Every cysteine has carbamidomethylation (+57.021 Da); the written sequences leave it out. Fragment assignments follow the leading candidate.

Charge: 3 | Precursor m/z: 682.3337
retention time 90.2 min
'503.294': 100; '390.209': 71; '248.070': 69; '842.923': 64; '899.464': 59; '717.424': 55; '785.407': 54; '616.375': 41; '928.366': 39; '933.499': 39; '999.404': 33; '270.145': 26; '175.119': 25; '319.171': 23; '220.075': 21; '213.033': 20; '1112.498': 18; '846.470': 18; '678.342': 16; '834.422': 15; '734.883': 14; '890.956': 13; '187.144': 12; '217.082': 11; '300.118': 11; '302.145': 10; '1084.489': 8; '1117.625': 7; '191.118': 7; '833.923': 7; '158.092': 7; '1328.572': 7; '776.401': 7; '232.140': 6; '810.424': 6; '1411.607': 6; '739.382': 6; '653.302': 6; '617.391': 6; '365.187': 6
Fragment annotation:
ion	m/z
y1 +R	175.12
y2 +G	232.14
y3 +S	319.17
y4 +A	390.21
y5 +L	503.29
y6 +L	616.38
y7 +T	717.42
y8 +E	846.47
y9 +S	933.50
y11 +AL	1117.63
y13^2 +TD[Cation:Na]	678.34
y14^2 +L	734.88
y15^2 +T	785.41
y16^2 +D	842.92
y17^2 +L	899.46
b2 +SC	248.07
b8	928.37
b9 +A	999.40
b10 +L	1112.50
b12 +SE	1328.57
y1-NH3	158.09
y3-NH3	302.15
y15-H2O^2	776.40
y16-H2O^2	833.92
y17-NH3^2	890.96
b13-H2O	1411.61
a2	220.08
a10	1084.49
DT internal	217.08
Putative IDs:
* SCLDTLTDALSETLLASGR plus a sodium ion in place of a proton (+21.982 Da), site not determined - 0.90
From protein: NTR domain-containing protein (DPMN_172131, A0A9D4E2J1)
Organism: Dreissena polymorpha

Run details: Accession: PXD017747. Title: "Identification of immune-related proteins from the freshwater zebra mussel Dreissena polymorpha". The sample analysed here came from Dreissena polymorpha. The digest was prepared with trypsin. Which instrument? Q Exactive HF.